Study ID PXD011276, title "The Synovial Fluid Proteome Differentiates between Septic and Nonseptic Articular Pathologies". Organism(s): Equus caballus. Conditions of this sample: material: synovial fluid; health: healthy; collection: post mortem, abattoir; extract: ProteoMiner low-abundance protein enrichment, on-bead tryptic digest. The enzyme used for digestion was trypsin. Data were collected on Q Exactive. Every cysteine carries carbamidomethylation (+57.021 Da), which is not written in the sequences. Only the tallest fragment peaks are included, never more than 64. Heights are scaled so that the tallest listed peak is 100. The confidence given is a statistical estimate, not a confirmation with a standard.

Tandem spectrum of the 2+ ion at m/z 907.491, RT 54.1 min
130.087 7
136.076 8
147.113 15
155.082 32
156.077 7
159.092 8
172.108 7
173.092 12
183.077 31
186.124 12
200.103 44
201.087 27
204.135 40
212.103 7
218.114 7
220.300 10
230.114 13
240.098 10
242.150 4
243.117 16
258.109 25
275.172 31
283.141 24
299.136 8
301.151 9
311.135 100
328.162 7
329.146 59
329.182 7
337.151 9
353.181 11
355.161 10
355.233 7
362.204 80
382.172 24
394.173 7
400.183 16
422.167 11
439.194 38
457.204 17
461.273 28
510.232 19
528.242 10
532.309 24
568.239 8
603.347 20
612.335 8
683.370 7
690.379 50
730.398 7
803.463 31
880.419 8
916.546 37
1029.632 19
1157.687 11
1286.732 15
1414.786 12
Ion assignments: 147.11 = y1 | 204.14 = y2 | 275.17 = y3 | 362.20 = y4 | 461.27 = y5 | 532.31 = y6 | 603.35 = y7 | 690.38 = y8 | 803.46 = y9 | 916.55 = y10 | 1029.63 = y11 | 1157.69 = y12 | 1286.73 = y13 | 1414.79 = y15 | 201.09 = b2 | 329.15 = b3 | 400.18 = b4 | 457.20 = b5 | 528.24 = b6 | 130.09 = y1-NH3 | 186.12 = y2-H2O | 183.08 = b2-H2O | 311.14 = b3-H2O | 382.17 = b4-H2O | 439.19 = b5-H2O | 510.23 = b6-H2O | 880.42 = b9-H2O | 173.09 = a2 | 301.15 = a3 | 172.11 = int AQ-CO | 200.10 = int AQ | 212.10 = int SAA-H2O | 230.11 = int SAA | 240.10 = int EQ-H2O | 242.15 = int QL | 258.11 = int EQ | 328.16 = int AQAG | 329.18 = int SAAV | 355.23 = int QLL
Sequences that fit:
- EAQAGAEQLLLSAAVSAGK | almost certain, 99%
PTMs: none | Chemical formula: C77H132N22O28 | Calculated mass: 1812.9581 Da | Bonds covered: 17 of 18 | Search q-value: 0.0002 | Observed mass: 1812.967 Da | Residues whose order the peaks leave open: E1-A2